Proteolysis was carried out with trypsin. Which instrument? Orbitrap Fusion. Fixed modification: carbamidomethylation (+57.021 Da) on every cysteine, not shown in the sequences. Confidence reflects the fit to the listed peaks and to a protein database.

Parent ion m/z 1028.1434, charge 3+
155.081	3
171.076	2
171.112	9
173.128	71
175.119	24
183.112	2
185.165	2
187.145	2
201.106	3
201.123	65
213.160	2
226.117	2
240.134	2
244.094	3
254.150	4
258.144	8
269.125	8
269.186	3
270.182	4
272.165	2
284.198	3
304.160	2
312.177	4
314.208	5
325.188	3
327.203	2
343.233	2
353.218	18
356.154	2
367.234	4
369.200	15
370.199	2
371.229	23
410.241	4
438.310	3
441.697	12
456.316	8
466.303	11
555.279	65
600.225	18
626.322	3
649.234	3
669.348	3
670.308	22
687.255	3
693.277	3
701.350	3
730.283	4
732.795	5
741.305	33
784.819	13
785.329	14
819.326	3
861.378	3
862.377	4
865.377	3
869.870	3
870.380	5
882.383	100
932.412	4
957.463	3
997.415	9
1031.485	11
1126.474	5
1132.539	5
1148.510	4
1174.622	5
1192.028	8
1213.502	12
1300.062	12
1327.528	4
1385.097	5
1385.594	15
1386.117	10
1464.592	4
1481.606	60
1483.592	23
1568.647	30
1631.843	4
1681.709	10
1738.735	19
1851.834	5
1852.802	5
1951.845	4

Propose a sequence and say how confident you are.
TVLGLGCSTAGDVLGLSPGNSEDPDDWGHR (99%)

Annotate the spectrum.
155.08 internal PG | 171.11 internal LG | 173.13 a2 | 175.12 y1 | 183.11 b2-H2O | 185.17 internal VL-CO | 201.12 b2 | 213.16 internal VL | 240.13 internal GLS-H2O | 244.09 internal AGD | 258.14 internal GLS | 269.13 internal PGN | 270.18 internal VLG | 284.20 internal LGL | 312.18 y2 | 314.21 b3 | 343.23 a4 | 353.22 b4-H2O | 356.15 internal SPGN | 369.20 y3 | 371.23 b4 | 441.70 y7^2 | 466.30 b5-H2O | 555.28 y4 | 600.23 internal PGNSED | 670.31 y5 | 732.80 y13-NH3^2 | 741.31 y13^2 | 784.82 y14^2 | 785.33 y6 | 861.38 y16-NH3^2 | 869.87 y16^2 | 882.38 y7 | 997.42 y8 | 1126.47 y9 | 1132.54 b12 | 1213.50 y10 | 1300.06 y25^2 | 1327.53 y11 | 1385.10 y27^2 | 1385.59 y27^2 isotope | 1464.59 y13-NH3 | 1481.61 y13 | 1568.65 y14 | 1681.71 y15 | 1738.74 y16 | 1851.83 y17

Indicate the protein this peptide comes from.
Alkylhydroperoxidase AhpD family core domain protein (SPO1255, Q5LU05, Ruegeria pomeroyi), residues 195 to 224.

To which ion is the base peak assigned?
At m/z 882.383: y7, corresponding to the last 7 residues (PDDWGHR), charge 1+.